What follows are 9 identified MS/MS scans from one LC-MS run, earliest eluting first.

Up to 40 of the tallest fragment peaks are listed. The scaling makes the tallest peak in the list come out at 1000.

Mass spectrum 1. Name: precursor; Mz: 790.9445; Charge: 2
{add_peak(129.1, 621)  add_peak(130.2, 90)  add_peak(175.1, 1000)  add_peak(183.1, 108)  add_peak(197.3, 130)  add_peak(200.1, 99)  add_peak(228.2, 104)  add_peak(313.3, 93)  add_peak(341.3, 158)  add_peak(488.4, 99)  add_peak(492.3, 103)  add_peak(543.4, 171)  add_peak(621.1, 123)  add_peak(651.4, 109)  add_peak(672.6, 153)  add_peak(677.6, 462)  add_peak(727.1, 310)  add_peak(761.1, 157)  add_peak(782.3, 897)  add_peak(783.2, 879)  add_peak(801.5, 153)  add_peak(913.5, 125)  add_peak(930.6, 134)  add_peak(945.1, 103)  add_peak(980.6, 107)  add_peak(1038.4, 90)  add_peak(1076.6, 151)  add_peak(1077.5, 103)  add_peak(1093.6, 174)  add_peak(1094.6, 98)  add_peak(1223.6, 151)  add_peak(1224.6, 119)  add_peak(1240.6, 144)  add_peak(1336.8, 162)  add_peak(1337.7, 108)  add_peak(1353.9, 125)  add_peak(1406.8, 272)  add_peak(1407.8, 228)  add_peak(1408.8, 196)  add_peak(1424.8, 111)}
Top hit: KVLFYEEELVRR, probability 99%
Modified residues: none
Molecular formula: C73H117N19O20
Mass error: +1.4 ppm
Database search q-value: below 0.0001
Species: Homo sapiens
Neutral mass: 1579.874 Da
Assignments: 175.1 -> y1, 200.1 -> a2, 228.2 -> b2, 313.3 -> a3, 341.3 -> b3, 488.4 -> b4, 543.4 -> y4, 621.1 -> y9(2+), 651.4 -> b5, 672.6 -> y5, 677.6 -> y10(2+), 727.1 -> y11(2+), 782.3 -> precursor-H2O(2+), 801.5 -> y6, 913.5 -> y7-NH3, 930.6 -> y7, 1038.4 -> b8, 1076.6 -> y8-NH3, 1077.5 -> y8-NH3 iso1, 1093.6 -> y8, 1094.6 -> y8 iso1, 1223.6 -> y9-NH3, 1224.6 -> y9-NH3 iso1, 1240.6 -> y9, 1336.8 -> y10-NH3, 1337.7 -> y10-NH3 iso1, 1353.9 -> y10, 1406.8 -> b11, 1407.8 -> b11 iso1

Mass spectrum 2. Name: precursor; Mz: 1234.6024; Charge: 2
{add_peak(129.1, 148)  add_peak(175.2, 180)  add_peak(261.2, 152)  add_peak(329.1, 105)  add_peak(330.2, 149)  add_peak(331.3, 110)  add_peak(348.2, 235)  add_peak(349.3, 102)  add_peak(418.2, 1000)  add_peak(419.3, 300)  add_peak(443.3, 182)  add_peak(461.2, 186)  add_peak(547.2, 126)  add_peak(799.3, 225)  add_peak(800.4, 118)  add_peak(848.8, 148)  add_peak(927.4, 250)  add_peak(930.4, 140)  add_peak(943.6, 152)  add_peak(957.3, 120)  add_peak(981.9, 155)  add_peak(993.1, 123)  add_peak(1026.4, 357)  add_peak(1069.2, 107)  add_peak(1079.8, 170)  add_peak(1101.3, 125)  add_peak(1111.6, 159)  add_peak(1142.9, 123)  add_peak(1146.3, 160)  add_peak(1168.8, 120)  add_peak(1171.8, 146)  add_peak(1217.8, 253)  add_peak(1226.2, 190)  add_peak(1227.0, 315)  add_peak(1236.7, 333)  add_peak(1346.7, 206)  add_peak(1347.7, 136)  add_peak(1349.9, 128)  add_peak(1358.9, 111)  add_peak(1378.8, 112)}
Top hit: IFSIIAEGEMHEAIKHEDPCAK, probability 90%
Species: Homo sapiens
Neutral mass: 2467.190 Da
Assignments: 129.1 -> y1-H2O, 261.2 -> b2, 330.2 -> b3-H2O, 348.2 -> b3, 418.2 -> y4, 419.3 -> y4 iso1, 443.3 -> b4-H2O, 461.2 -> b4, 799.3 -> y7, 800.4 -> y7 iso1, 927.4 -> y8, 1026.4 -> b18(2+), 1111.6 -> y10

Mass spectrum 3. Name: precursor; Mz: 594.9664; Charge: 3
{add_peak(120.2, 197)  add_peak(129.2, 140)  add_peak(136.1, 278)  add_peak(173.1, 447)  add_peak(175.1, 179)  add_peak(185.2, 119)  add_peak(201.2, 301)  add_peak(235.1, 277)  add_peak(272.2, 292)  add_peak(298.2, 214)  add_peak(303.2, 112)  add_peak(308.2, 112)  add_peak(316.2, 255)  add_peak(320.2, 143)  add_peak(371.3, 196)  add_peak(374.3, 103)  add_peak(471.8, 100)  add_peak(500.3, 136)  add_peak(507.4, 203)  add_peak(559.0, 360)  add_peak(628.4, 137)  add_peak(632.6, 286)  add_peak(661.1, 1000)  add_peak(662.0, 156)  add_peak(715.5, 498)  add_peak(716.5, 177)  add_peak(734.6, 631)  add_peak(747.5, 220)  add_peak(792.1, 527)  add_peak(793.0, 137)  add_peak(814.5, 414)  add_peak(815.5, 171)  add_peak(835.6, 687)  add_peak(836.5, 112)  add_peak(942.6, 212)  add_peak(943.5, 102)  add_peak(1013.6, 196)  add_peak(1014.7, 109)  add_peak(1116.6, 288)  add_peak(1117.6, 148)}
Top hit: LSDFGFCAQVSKEVPR, probability 90%
Species: Homo sapiens
Neutral mass: 1781.877 Da
Assignments: 120.2 -> Imm-F, 173.1 -> a2, 175.1 -> y1, 201.2 -> b2, 272.2 -> y2, 298.2 -> b3-H2O, 316.2 -> b3, 371.3 -> y3, 471.8 -> y8(2+), 500.3 -> y4, 507.4 -> y9(2+), 559.0 -> y10(2+), 628.4 -> y5, 632.6 -> y11(2+), 661.1 -> y12(2+), 715.5 -> y6, 716.5 -> y6 iso1, 734.6 -> y13(2+), 747.5 -> b14-H2O(2+), 792.1 -> y14(2+), 814.5 -> y7, 815.5 -> y7 iso1, 835.6 -> y15(2+), 942.6 -> y8, 943.5 -> y8 iso1, 1013.6 -> y9, 1014.7 -> y9 iso1, 1116.6 -> y10, 1117.6 -> y10 iso1

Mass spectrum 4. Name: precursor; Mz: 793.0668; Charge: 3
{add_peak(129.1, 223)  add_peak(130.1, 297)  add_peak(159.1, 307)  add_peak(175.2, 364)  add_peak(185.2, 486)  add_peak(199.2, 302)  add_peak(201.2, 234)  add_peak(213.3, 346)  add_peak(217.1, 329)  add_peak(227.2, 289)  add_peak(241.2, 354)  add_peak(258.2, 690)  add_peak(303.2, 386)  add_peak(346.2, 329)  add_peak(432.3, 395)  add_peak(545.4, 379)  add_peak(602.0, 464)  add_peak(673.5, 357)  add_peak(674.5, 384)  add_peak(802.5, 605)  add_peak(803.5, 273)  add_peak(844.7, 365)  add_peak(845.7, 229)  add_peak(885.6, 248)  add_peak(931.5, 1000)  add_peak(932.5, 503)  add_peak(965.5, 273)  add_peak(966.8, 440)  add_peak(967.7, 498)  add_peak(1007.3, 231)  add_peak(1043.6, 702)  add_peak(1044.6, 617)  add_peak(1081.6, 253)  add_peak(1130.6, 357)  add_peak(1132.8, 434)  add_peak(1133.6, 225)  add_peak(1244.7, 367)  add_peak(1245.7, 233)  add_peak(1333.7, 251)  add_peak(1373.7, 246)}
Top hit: ICEVYSRNPASLLEEQIEGAR, probability 90%
Species: Homo sapiens
Neutral mass: 2376.179 Da
Assignments: 175.2 -> y1, 199.2 -> b2-H2O, 217.1 -> b2, 303.2 -> y3, 346.2 -> b3, 432.3 -> y4, 545.4 -> y5, 602.0 -> b11-H2O(2+), 673.5 -> y6, 802.5 -> y7, 803.5 -> y7 iso1, 885.6 -> y16(2+), 931.5 -> y8, 932.5 -> y8 iso1, 965.5 -> b8, 966.8 -> y17(2+), 1132.8 -> y20(2+), 1244.7 -> y11, 1245.7 -> y11 iso1, 1333.7 -> b12

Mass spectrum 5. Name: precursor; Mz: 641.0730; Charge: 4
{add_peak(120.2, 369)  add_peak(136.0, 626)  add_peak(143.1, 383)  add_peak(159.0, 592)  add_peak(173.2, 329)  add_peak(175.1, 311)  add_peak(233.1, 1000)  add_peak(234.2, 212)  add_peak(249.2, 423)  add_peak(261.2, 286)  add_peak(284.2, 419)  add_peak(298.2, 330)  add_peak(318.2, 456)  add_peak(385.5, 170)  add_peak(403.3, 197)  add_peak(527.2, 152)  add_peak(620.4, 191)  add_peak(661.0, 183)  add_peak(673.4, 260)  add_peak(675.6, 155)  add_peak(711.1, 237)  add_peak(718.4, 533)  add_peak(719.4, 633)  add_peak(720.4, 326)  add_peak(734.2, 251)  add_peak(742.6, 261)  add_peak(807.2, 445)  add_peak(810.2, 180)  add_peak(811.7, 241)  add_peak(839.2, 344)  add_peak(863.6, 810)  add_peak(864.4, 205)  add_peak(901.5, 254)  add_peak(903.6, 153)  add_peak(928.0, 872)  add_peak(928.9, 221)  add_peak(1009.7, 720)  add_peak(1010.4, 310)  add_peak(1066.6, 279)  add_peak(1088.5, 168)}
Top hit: FLGLLYELEENTDKAVECYRR, probability 90%
Species: Homo sapiens
Neutral mass: 2560.263 Da
Assignments: 120.2 -> Imm-F, 136.0 -> Imm-Y, 175.1 -> y1, 233.1 -> a2, 261.2 -> b2, 318.2 -> b3, 403.3 -> a4, 673.4 -> y16(3+), 711.1 -> y17(3+), 742.6 -> y12(2+), 807.2 -> y13(2+), 863.6 -> y14(2+), 928.0 -> y15(2+), 1009.7 -> y16(2+)

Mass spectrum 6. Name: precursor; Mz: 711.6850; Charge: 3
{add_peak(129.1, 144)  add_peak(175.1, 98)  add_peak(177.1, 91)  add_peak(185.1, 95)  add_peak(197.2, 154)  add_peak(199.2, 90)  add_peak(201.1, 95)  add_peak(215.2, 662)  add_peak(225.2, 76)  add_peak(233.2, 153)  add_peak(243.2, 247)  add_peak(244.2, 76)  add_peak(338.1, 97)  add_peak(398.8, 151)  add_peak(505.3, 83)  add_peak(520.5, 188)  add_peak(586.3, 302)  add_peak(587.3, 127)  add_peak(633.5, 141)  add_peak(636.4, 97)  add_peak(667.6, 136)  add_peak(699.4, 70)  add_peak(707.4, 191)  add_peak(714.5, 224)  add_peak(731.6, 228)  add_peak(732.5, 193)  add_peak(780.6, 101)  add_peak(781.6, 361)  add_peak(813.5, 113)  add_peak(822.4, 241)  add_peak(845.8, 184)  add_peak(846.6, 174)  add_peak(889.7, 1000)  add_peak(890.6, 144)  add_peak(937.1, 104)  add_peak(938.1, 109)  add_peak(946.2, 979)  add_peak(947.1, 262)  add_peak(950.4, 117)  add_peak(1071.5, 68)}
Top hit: EILSEVERNLQDAMQVCR, probability 90%
Species: Homo sapiens
Neutral mass: 2132.033 Da
Assignments: 175.1 -> y1, 215.2 -> a2, 225.2 -> b2-H2O, 243.2 -> b2, 338.1 -> b3-H2O, 505.3 -> y4, 636.4 -> y5, 667.6 -> y11(2+), 707.4 -> y6, 781.6 -> y13(2+), 822.4 -> y7, 845.8 -> y14(2+), 889.7 -> y15(2+), 937.1 -> y16-H2O(2+), 946.2 -> y16(2+), 950.4 -> y8

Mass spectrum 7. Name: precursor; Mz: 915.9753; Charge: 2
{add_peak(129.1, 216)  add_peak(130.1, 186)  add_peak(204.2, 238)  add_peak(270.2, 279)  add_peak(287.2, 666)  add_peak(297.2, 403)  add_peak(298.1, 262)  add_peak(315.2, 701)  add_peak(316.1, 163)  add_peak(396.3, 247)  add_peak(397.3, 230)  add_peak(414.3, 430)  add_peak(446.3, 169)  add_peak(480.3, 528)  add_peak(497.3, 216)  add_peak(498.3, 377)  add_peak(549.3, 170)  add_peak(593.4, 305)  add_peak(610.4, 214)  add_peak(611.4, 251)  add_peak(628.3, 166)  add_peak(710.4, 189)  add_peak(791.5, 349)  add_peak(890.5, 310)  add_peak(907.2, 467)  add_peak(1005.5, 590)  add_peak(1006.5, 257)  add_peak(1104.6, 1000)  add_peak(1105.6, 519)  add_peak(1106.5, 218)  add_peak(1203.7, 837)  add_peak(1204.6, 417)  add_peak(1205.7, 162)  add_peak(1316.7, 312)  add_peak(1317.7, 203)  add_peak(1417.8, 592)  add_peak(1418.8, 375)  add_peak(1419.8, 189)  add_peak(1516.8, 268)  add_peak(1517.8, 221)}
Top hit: QWVTLVVDVNQCLEGK, probability 90%
Species: Homo sapiens
Neutral mass: 1829.936 Da
Assignments: 129.1 -> y1-H2O, 204.2 -> y2, 287.2 -> a2, 297.2 -> b2-H2O, 315.2 -> b2, 396.3 -> b3-H2O, 414.3 -> b3, 446.3 -> y4, 497.3 -> b4-H2O, 498.3 -> b4-NH3, 549.3 -> y5, 610.4 -> b5-H2O, 611.4 -> b5-NH3, 628.3 -> b5, 710.4 -> b6-NH3, 791.5 -> y7, 890.5 -> y8, 907.2 -> precursor-H2O(2+), 1005.5 -> y9, 1006.5 -> y9 iso1, 1104.6 -> y10, 1105.6 -> y10 iso1, 1203.7 -> y11, 1204.6 -> y11 iso1, 1316.7 -> y12, 1317.7 -> y12 iso1, 1417.8 -> y13, 1418.8 -> y13 iso1, 1516.8 -> y14, 1517.8 -> y14 iso1

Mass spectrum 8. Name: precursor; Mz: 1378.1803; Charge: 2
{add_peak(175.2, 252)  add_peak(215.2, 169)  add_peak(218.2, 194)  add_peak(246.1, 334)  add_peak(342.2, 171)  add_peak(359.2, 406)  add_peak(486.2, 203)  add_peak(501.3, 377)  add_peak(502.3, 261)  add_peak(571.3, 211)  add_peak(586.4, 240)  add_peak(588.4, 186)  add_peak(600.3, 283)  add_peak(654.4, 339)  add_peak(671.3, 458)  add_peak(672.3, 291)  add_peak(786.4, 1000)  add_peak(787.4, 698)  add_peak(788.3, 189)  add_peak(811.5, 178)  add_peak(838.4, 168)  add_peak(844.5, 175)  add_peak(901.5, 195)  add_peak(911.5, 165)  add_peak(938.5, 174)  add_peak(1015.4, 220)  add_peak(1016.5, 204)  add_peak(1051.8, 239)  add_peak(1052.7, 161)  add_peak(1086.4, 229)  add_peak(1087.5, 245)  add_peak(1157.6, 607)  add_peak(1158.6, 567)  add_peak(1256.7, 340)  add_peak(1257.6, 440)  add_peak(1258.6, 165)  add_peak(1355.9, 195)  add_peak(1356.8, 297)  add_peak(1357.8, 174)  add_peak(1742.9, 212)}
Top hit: NMITGTAPLDGCILVVAANDGPMPQTR, probability 90%
Species: Homo sapiens
Neutral mass: 2754.346 Da
Assignments: 175.2 -> y1, 218.2 -> a2, 246.1 -> b2, 342.2 -> b3-NH3, 359.2 -> b3, 501.3 -> y4, 600.3 -> b6-H2O, 671.3 -> b7-H2O, 786.4 -> y7 or b8, 901.5 -> y8, 1015.4 -> y9, 1086.4 -> y10, 1157.6 -> y11, 1256.7 -> y12, 1355.9 -> y13

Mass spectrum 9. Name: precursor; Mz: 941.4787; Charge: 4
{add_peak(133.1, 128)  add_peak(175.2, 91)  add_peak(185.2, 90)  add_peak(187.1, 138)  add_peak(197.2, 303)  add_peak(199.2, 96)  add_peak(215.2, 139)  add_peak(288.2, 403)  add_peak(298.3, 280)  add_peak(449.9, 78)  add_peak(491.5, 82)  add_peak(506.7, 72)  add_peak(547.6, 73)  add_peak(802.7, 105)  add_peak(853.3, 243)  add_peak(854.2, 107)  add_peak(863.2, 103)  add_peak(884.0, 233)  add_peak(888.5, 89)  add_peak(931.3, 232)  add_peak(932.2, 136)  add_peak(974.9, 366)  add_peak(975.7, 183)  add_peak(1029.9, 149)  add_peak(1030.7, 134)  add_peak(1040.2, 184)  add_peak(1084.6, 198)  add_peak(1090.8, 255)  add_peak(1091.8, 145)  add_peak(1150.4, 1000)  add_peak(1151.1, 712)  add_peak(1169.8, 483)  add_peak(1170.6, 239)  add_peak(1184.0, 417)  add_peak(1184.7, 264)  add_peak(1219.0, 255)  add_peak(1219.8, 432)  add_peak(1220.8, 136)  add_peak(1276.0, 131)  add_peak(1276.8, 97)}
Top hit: LTTPTYGDLNHLVSATMSGVTTCLRFPGQLNADLR, probability 90%
Neutral mass: 3761.886 Da
Assignments: 175.2 -> y1, 187.1 -> a2, 197.2 -> b2-H2O, 215.2 -> b2, 288.2 -> y2, 298.3 -> b3-H2O, 802.7 -> y14(2+), 853.3 -> y15(2+), 931.3 -> y17(2+), 974.9 -> y18(2+), 1029.9 -> b20(2+) or y29(3+), 1040.2 -> y19(2+), 1090.8 -> y20(2+), 1150.4 -> y32(3+), 1169.8 -> y22(2+), 1184.0 -> y33(3+), 1219.0 -> y23(2+), 1276.0 -> y24(2+)

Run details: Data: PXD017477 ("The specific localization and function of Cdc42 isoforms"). The sample was sourced from Homo sapiens. The study asks whether the two splice isoforms of CDC42, the ubiquitous (CDC42u) and the brain isoform (CDC42b), bind different partners. GFP-tagged constitutively active forms of each isoform, and a GFP-only control, were expressed in HEK cells and pulled down with GFP-Trap beads. Co-precipitated proteins were identified by LC-MS/MS with 4 replicates per condition. Recorded for this sample: strain: HEK; material: cell lysate; extract: GFP-Trap immunoprecipitation, on-bead trypsin/LysC digest; time: 2 days after transfection. Proteins were digested with trypsin. How were the spectra acquired? On Orbitrap Fusion, using HCD. Fragments were measured at unit resolution, so match them within 0.5 m/z.